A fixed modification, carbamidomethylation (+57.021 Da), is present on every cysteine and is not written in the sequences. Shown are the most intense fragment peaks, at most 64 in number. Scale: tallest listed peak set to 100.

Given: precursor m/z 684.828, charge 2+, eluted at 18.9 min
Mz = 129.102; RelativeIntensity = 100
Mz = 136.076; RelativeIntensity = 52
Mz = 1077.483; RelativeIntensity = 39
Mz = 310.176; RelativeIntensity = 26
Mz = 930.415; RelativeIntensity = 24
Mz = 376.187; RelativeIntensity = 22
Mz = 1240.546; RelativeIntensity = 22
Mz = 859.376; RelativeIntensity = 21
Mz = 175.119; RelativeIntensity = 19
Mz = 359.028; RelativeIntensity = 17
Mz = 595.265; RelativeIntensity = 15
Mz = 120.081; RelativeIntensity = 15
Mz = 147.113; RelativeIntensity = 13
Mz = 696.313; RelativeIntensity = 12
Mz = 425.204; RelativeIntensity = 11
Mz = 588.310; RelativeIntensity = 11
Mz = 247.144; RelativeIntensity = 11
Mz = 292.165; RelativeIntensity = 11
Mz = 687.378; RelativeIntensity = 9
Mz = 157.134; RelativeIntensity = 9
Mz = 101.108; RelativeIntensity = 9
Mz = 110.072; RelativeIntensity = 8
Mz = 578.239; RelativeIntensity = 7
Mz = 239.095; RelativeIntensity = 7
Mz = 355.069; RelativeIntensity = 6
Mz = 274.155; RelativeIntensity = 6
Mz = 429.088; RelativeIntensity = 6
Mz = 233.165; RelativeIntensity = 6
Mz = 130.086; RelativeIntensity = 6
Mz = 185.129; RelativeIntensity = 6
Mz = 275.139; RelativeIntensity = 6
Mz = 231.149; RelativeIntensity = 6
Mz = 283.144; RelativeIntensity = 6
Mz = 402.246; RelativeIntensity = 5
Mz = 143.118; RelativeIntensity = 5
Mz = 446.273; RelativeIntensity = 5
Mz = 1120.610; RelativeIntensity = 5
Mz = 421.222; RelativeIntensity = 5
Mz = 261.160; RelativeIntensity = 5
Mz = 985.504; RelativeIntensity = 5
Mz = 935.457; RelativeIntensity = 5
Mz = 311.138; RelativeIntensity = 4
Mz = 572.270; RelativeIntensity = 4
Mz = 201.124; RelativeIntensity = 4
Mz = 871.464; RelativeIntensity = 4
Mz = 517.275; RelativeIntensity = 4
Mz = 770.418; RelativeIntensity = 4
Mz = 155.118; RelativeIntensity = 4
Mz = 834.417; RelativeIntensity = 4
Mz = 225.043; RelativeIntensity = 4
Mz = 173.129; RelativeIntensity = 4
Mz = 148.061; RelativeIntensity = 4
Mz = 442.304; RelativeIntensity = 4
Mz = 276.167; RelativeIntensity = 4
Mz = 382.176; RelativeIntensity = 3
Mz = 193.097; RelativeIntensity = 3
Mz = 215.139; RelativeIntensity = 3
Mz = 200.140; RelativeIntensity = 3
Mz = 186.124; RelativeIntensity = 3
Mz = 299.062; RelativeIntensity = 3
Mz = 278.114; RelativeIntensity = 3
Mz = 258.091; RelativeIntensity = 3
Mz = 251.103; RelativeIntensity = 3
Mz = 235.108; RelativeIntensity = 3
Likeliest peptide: KYFAYTPCYR, 99%
Calculated mass: 1367.6332 Da
Precursor neutral mass: 1367.641 Da
Residues whose order the peaks leave open: P7-Y9
Interpreted peaks: 175.12 (y(1)); 595.27 (y(4)); 696.31 (y(5)); 859.38 (y(6)); 930.42 (y(7)); 1077.48 (y(8)); 1240.55 (y(9)); 292.17 (b(2)); 578.24 (y(4)-NH3); 274.16 (b(2)-H2O); 275.14 (b(2)-NH3); 421.22 (b(3)-H2O); 101.11 (a(1)); 382.18 (int. YFA); 120.08 (Imm-F); 136.08 (Imm-Y)

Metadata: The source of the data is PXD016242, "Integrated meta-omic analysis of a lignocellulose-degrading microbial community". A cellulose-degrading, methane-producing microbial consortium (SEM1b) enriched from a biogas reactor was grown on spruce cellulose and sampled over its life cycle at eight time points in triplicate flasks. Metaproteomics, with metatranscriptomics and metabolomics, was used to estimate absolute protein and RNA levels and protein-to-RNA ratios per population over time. Experimental condition: organism: SEM1b microbial consortium (Ruminiclostridium thermocellum, Coprothermobacter proteolyticus, Methanothermobacter thermautotrophicus and others); material: cells from culture; medium: spruce cellulose medium; time: 38 h. Digestion enzyme: trypsin. Instrument: Q Exactive, HCD.